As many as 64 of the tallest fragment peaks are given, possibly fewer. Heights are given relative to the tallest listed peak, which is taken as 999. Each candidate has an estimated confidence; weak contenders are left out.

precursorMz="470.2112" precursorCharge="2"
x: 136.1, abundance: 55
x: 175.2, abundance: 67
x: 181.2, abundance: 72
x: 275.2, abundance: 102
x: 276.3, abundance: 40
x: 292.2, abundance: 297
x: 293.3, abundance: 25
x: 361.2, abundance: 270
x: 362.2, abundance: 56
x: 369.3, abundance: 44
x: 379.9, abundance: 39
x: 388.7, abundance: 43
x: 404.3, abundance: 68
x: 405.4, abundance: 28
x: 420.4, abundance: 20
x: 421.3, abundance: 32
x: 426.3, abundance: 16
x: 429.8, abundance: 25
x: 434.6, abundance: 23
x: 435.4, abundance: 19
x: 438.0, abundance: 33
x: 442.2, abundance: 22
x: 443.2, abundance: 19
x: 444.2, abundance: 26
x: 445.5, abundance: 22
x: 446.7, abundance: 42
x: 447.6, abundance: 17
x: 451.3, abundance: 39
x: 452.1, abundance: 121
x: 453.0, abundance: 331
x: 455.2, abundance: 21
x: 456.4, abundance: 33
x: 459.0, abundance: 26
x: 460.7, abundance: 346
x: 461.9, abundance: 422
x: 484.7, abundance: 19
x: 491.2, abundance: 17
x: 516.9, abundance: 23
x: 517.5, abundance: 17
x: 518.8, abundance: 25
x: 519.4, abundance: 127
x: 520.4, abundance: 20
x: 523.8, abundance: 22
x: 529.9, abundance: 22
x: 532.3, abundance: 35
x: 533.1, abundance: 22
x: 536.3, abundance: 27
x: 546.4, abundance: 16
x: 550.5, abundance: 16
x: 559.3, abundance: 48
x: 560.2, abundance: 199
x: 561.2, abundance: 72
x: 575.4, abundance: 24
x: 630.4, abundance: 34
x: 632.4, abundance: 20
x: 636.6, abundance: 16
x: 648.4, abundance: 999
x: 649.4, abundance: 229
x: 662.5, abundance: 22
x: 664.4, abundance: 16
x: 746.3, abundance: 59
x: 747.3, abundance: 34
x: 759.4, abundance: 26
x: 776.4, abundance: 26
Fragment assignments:
175.2 y1
275.2 b2-NH3
292.2 b2
388.7 y6++
421.3 b3
460.7 parent-H2O++
519.4 y4
520.4 y4 iso1
536.3 b4
630.4 y5-H2O
648.4 y5
649.4 y5 iso1
664.4 b5
759.4 y6-NH3
776.4 y6
Best candidate: YQEDQTR
Probability: 0.99
PTMs: none | Precursor mass error: -1.6 ppm | Explained intensity: 47% | Backbone bonds with an ion: 6 of 6 | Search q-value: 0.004 | Protein match: ATP synthase F(0) complex subunit e, mitochondrial (CGI_10028023, K1REP0) | Residues: 45-51 | Precursor neutral mass: 938.408 Da | Termini: one end was not made by the enzyme | Residues whose order the peaks leave open: none

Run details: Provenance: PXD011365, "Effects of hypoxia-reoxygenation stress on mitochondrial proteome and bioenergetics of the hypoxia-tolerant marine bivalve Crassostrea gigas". The sample was obtained from Magallana gigas. Experimental condition: material: gill mitochondria. Proteins were digested with trypsin. Fragmentation = CID. The fragment scans are low resolution (about ±0.5 m/z).